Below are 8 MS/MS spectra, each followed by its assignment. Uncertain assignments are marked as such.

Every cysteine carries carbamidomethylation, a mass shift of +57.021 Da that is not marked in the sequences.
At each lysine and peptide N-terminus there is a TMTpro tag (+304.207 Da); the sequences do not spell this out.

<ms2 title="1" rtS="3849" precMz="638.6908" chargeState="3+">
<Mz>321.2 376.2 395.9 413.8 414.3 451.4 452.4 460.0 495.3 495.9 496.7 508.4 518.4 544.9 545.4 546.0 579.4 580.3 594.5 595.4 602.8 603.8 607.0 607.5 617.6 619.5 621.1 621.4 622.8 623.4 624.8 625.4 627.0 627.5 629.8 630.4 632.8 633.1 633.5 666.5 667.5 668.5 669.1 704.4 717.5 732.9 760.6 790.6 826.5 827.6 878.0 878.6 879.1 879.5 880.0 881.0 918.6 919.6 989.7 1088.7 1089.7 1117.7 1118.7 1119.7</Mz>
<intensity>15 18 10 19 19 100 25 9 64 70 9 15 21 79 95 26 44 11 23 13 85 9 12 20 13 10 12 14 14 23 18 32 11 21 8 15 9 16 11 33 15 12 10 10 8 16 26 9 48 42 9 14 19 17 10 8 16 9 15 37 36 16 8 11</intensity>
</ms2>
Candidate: SLADVQAVCSQK
Estimated probability: 99%
Other contenders: none close
Theoretical neutral mass: 1913.0537 Da
Bonds covered: 7 of 11
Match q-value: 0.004
Measured neutral mass: 1913.051 Da
Residues the ladder does not order: S1-V5
Explained peaks:
y_1: 451.4
b_8(2+): 544.9
b_7(2+): 495.3
y_4: 826.5
y_2: 579.4
b_8: 1088.7
y_3: 666.5
y_1 M+1: 452.4
y_4(2+): 413.8
b_6: 918.6
parent-H2O(3+): 633.1
y_3 M+1: 667.5
b_7: 989.7
y_2 M+1: 580.3
b_5: 790.6
b_6(2+): 460.0
b_6 M+1: 919.6

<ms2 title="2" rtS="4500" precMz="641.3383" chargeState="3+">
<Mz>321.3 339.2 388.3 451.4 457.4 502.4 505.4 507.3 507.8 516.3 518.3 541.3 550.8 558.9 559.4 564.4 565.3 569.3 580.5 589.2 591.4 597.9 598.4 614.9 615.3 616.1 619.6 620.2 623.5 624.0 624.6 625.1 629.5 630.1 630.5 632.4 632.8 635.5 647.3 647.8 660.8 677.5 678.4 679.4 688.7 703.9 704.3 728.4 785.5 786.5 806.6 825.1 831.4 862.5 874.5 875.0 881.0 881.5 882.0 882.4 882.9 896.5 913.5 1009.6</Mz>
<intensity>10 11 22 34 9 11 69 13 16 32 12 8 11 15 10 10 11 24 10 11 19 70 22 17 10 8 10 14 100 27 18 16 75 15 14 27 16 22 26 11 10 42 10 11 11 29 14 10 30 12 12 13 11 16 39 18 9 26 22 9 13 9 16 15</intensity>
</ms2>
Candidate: GGVNDN[Deamidated]FQGVLQNVR
Estimated probability: 85%
Other contenders: GGVN[Deamidated]DNFQGVLQNVR 10%
Theoretical neutral mass: 1920.9978 Da
Bonds covered: 11 of 14
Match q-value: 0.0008
Measured neutral mass: 1920.993 Da
Residues the ladder does not order: G1-V3, D5-N6
Explained peaks (best match):
y_5: 629.5
b_9(2+): 597.9
b_7(2+): 505.4
b_14(2+): 874.5
y_4: 516.3
y_7: 785.5
b_11(2+): 703.9
b_4: 632.4
b_10(2+): 647.3
b_8(2+): 569.3
y_3: 388.3
b_6: 862.5
y_8: 913.5
b_7: 1009.6
b_13(2+): 825.1
b_3: 518.3
y_7 M+1: 786.5
b_4-NH3: 615.3
y_6: 728.4
y_8(2+): 457.4

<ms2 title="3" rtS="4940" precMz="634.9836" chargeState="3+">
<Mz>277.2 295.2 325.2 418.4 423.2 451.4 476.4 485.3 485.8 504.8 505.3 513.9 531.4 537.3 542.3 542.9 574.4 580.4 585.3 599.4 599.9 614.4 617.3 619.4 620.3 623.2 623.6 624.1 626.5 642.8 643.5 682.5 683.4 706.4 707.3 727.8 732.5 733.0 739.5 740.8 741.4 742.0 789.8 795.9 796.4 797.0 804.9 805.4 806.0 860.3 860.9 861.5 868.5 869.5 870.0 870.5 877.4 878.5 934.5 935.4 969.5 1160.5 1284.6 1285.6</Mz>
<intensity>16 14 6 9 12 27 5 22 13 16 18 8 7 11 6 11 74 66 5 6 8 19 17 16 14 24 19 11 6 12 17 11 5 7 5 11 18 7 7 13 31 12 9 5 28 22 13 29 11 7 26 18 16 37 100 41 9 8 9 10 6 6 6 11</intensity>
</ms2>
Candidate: ITYGETGGNSPVQEF
Estimated probability: 90%
Other contenders: none close
Theoretical neutral mass: 1901.9332 Da
Bonds covered: 12 of 14
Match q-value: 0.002
Measured neutral mass: 1901.929 Da
Residues the ladder does not order: T2-Y3, P11-V12
Explained peaks:
b_14(2+): 869.5
y_5: 619.4
y_2-H2O: 277.2
b_5: 868.5
b_7-H2O(2+): 504.8
y_2: 295.2
b_13(2+): 804.9
b_12(2+): 740.8
b_10(2+): 642.8
y_3: 423.2
b_3: 682.5
y_9: 934.5
y_8: 877.4
b_1: 418.4
b_7(2+): 513.9
y_6: 706.4
b_4: 739.5
b_10: 1284.6
b_6: 969.5
b_9(2+): 599.4
b_8(2+): 542.3
b_13-H2O(2+): 795.9
b_3 M+1: 683.4

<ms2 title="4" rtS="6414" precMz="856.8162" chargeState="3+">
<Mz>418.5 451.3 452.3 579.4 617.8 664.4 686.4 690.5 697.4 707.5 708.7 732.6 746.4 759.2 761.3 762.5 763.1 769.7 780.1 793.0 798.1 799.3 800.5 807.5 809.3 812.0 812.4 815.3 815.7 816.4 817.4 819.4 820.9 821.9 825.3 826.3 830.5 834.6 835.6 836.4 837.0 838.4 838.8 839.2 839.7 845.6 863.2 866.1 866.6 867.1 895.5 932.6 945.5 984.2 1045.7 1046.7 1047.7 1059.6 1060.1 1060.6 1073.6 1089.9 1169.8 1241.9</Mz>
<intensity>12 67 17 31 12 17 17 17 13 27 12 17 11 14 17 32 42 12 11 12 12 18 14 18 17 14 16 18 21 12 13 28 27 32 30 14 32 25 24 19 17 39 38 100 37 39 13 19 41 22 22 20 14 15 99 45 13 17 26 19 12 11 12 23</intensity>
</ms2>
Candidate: ISVNN[Deamidated]VLPVFDNLMQQK
Estimated probability: 50%
Other contenders: ISVN[Deamidated]NVLPVFDNLMQQK 45%
Measured neutral mass: 2567.427 Da
Explained peaks (best match):
b_7: 1045.7
y_1: 451.3
b_7 M+1: 1046.7
y_4: 838.4
y_10(2+): 762.5
y_2: 579.4
y_3: 707.5
b_9: 1241.9
b_6: 932.6
b_13(2+): 866.1
b_16(2+): 1059.6
y_1 M+1: 452.3
y_8(2+): 664.4
y_3-NH3 or a_4: 690.5
b_1: 418.5

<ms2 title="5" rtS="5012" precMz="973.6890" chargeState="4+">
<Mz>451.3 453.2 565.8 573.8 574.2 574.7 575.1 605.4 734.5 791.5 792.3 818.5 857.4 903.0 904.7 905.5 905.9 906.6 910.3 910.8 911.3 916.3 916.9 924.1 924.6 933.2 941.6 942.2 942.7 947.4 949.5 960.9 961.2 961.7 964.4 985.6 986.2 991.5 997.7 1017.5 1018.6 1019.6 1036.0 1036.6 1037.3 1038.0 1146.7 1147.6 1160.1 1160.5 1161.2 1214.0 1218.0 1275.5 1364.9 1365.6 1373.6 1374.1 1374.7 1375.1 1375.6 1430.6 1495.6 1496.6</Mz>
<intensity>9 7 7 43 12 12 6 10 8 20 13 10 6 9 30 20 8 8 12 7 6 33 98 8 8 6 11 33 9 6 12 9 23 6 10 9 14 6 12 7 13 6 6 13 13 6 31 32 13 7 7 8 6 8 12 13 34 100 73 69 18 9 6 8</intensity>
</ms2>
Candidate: SVNEGLNQPTDDSCFDPYTVSHYAVGDEWER
Estimated probability: 80%
Other contenders: none close
Measured neutral mass: 3890.727 Da
Explained peaks:
b_8(2+): 573.8
y_23(2+): 1373.6
y_23(3+): 916.3
b_8: 1146.7
b_6: 904.7
b_6 M+1: 905.5
b_5 or y_6: 791.5
b_7: 1018.6
b_3: 605.4
b_4: 734.5
y_17(2+): 1036.0
b_7 M+1: 1019.6

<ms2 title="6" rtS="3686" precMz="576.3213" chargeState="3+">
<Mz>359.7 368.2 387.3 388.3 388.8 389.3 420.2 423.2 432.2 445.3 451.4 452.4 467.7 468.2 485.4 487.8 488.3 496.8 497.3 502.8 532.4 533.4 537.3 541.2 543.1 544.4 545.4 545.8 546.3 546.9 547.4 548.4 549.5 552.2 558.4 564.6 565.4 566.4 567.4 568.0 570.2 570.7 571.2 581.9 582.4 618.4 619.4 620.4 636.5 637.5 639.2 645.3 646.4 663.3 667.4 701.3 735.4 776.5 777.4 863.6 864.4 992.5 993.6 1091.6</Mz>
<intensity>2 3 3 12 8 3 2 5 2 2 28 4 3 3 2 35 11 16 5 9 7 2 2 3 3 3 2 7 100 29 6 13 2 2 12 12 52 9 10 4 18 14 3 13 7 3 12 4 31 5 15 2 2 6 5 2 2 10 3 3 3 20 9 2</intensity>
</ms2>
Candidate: DN[Deamidated]QLSEVANK
Estimated probability: 85%
Other contenders: DNQ[Deamidated]LSEVANK 15%
Theoretical neutral mass: 1725.9394 Da
Bonds covered: 8 of 9
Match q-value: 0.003
Measured neutral mass: 1725.942 Da
Residues the ladder does not order: N2-Q3
Explained peaks (best match):
b_7(2+): 546.3
y_2: 565.4
b_6-H2O(2+): 487.8
y_3: 636.5
y_1: 451.4
b_6: 992.5
b_6(2+): 496.8
b_9(2+): 639.2
parent-H2O(3+): 570.7
b_8(2+): 581.9
y_2-NH3: 548.4
y_3-NH3: 619.4
b_4: 776.5
y_2 M+1: 566.4
b_6 M+1: 993.6
b_3: 663.3
y_3 M+1: 637.5
y_3-NH3 M+1: 620.4
y_1 M+1: 452.4
b_5: 863.6
b_4 M+1: 777.4
b_7: 1091.6
b_1: 420.2
y_2-NH3 M+1: 549.5

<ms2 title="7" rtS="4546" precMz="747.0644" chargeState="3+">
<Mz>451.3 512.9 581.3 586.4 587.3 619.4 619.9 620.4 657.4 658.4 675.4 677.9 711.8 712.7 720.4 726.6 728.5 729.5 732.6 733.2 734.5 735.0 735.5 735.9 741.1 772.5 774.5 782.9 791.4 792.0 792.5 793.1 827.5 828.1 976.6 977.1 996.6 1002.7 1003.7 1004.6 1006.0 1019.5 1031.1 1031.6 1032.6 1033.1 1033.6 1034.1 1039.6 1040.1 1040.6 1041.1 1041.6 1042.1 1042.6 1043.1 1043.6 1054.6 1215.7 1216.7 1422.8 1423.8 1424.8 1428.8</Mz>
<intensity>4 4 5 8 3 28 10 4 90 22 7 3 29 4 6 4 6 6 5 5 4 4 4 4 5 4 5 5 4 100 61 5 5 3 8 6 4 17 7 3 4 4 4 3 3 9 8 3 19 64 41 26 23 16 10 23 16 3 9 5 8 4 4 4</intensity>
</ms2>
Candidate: SSPVVIDASTAIDAPSNLR with a sodium ion in place of a proton (+21.982 Da); the site is not settled
Estimated probability: 40%
Other contenders: none close
Measured neutral mass: 2238.171 Da
Explained peaks:
b_13(2+): 792.0
y_6: 657.4
y_12(2+): 619.4
y_6 M+1: 658.4
b_7: 1002.7
b_18(2+): 1033.1
b_17(2+): 976.6
y_5: 586.4
b_4: 675.4
b_7 M+1: 1003.7
b_14(2+): 827.5
a_2: 451.3
y_5 M+1: 587.3

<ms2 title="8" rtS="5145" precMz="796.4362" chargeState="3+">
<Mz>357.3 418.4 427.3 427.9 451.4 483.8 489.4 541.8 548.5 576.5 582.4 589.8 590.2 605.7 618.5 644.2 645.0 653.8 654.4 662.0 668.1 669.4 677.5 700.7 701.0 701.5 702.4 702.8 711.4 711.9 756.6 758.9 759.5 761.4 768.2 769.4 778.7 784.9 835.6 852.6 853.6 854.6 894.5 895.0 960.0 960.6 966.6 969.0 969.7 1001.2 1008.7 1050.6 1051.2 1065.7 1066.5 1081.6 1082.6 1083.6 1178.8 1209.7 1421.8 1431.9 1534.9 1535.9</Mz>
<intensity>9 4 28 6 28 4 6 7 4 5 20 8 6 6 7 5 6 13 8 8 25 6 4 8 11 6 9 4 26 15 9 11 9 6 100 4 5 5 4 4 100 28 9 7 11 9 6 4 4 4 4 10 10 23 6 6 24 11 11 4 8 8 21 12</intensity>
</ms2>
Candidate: LASTN[Deamidated]SSVLGADLPSSMK
Estimated probability: 50%
Other contenders: none close
Measured neutral mass: 2386.287 Da
Explained peaks:
b_13(2+): 768.2
y_5: 853.6
y_5(2+): 427.3
y_5 M+1: 854.6
y_1: 451.4
b_12(2+) or y_11(2+): 711.4
b_8: 1065.7
b_13: 1534.9
y_2: 582.4
b_13 M+1: 1535.9
b_9: 1178.8
b_17-H2O(2+): 960.0
y_4: 756.6
b_16-H2O(2+): 894.5
b_12-H2O(2+) or y_11-H2O(2+): 702.4
y_10(2+): 662.0
b_10(2+): 618.5
b_11-H2O(2+): 645.0
y_9(2+): 605.7
b_2: 489.4
y_3: 669.4
y_7: 1081.6
b_8 M+1: 1066.5
b_3: 576.5
b_17(2+): 969.0
y_9: 1209.7
b_4: 677.5
a_3: 548.5
y_5-H2O: 835.6
b_1: 418.4

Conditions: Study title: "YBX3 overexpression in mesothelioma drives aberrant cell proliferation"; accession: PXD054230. Sample species: Homo sapiens. The study examines changes in RNA-binding proteins in malignant pleural mesothelioma using orthogonal organic phase separation (OOPS). Interfaces (RNA-bound proteins) and inputs (total proteome) of three patient-derived mesothelioma cell lines and healthy primary control cells grown under standard conditions were TMT-multiplexed and analysed, with each deposited result covering all cell lines. Conditions of this sample: material: cultured cells; extract: OOPS interface (RNA-bound proteins); mixed conditions: mesothelioma patient-derived cell lines 7T, 8T, 13T and healthy primary control cells. The protease used was trypsin. Recorded with CID fragmentation (instrument: Orbitrap Fusion Lumos). Fragment m/z values are accurate only to about 0.5.